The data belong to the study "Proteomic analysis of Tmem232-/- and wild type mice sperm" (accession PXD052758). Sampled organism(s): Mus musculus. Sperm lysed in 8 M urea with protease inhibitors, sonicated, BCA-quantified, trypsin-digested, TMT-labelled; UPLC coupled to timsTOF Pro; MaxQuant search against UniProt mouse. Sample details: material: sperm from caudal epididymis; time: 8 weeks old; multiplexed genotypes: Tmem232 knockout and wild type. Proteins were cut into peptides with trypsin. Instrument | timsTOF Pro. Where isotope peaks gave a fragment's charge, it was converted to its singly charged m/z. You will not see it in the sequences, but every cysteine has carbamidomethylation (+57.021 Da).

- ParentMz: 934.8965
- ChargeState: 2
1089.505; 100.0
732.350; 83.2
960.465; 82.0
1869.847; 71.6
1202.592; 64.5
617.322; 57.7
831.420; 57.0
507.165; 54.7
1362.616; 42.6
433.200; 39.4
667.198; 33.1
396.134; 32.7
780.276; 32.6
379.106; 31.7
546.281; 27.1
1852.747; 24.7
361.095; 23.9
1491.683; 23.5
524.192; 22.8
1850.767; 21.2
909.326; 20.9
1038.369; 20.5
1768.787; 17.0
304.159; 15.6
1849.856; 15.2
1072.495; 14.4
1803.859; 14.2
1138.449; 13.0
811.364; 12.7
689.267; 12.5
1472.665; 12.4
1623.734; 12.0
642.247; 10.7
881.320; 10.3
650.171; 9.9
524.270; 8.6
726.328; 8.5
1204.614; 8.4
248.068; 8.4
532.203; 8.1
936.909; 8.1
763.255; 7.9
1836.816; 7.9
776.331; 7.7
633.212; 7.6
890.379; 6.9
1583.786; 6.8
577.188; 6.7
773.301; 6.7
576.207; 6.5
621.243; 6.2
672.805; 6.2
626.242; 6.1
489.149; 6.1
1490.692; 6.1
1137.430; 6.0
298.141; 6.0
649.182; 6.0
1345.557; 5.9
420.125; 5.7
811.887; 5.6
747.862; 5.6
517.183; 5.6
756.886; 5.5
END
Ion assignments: y2 +ER = 304.159; y3 +E = 433.200; y4 +L = 546.281; y5 +A = 617.322; y6 +D = 732.350; y7 +V = 831.420; y8 +E = 960.465; y9 +E = 1089.505; y10 +L = 1202.592; y11 +C = 1362.616; y12 +Q = 1490.692; y13^2+ +M = 811.364; b2 +CS = 248.068; b3 +M = 379.106; b4 +Q = 507.165; b5 +C = 667.198; b6 +L = 780.276; b7 +E = 909.326; b8 +E = 1038.369; b9 +V = 1137.430; y9-NH3 = 1072.495; y11-H2O^2+ = 672.805; y12-H2O = 1472.665; b3-H2O = 361.095; b4-H2O = 489.149; b5-H2O = 649.182; b5-NH3 = 650.171; b6-NH3 = 763.255; int(CLEE) = 532.203
Rank 1: CSMQCLEEVDALEER (prob. 99%)
Modified residues: only the fixed ones | Chemical formula: C73H121N21O30S3 | Precursor error: +1.8 ppm | Share of listed intensity explained: 67% | Backbone bonds with an ion: 12 of 14 | Source protein: Thiopurine S-methyltransferase (Tpmt, O55060) | Protein positions: 207-221 | Species: Mus musculus | Neutral mass: 1867.778 Da | Order taken from the database: C1-S2, E14-R15